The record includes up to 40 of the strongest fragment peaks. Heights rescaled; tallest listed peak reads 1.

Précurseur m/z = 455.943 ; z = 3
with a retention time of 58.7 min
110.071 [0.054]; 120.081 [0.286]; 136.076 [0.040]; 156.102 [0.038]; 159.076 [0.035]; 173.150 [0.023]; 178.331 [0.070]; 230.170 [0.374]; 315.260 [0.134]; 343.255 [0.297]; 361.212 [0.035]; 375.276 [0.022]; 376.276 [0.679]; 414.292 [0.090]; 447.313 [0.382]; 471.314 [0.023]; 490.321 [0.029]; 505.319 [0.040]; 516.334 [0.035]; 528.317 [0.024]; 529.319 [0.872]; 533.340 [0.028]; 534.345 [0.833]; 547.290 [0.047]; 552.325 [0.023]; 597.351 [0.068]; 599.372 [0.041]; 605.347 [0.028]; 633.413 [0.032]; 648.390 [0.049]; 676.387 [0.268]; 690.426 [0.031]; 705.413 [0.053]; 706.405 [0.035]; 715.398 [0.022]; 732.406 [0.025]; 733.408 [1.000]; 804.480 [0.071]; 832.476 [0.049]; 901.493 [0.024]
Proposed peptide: [+229.1629]-LADFGVSAK[+229.1629] (confidence 99%)
Modified residues: a TMT 6/10/11-plex tag on the N-terminus and a TMT 6/10/11-plex tag on K9
Molecular formula: C57[13C]8H106N12[15N]2O17
Cleavages seen: 8 of 8
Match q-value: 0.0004
Neutral mass: 1364.807 Da
Residues the ladder does not order: none
Labelled peaks: [(120.081, "immonium F"), (159.076, "int. SA"), (230.170, "whole tag"), (315.260, "a1"), (343.255, "b1"), (376.276, "y1"), (414.292, "b2"), (447.313, "y2"), (516.334, "y3-18"), (529.319, "b3"), (534.345, "y3"), (633.413, "y4"), (648.390, "a4"), (676.387, "b4"), (705.413, "a5"), (715.398, "b5-18"), (733.408, "b5"), (804.480, "a6"), (832.476, "b6"), (901.493, "b7-18")]

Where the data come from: Sample: Homo sapiens. Conditions of this sample: material: cultured cells. Digest: trypsin. Spectra from Orbitrap Fusion Lumos, fragmentation method HCD.